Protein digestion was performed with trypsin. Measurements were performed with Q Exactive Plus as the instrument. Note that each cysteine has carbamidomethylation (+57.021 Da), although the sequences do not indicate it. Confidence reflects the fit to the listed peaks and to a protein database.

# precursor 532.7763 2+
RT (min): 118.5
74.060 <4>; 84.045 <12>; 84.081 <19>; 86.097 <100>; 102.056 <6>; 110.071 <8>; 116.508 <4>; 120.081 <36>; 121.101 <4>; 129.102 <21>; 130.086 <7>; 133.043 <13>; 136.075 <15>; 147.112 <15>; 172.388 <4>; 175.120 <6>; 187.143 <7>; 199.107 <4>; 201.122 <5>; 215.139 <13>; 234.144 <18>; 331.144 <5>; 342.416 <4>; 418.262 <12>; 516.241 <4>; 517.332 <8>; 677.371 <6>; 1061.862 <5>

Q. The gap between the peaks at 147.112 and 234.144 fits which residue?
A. The step is 87.032; serine (S) has residue mass 87.032 and matches it.

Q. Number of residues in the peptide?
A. It contains 9 residues.

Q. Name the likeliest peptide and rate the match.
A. (-17.03)-QYLCVALSK
Chance of being right: 99%

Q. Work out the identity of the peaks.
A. [(86.097, "L/I immonium"), (129.102, "y1-18"), (84.081, "K-17 immonium"), (234.144, "y2"), (147.112, "y1"), (136.075, "Y immonium"), (133.043, "C(cam) immonium"), (84.045, "a1"), (418.262, "y4"), (517.332, "y5"), (130.086, "y1-17"), (201.122, "y4-17^2"), (331.144, "int(CVA)")]

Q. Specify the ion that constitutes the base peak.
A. The ion L/I immonium accounts for m/z 86.097: the immonium ion of leucine or isoleucine.

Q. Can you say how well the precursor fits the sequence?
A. The error is +0.8 ppm relative to the theoretical m/z of 532.7759.

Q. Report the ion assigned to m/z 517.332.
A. The ion at m/z 517.332 is y5, corresponding to the last 5 residues (VALSK), charge 1+.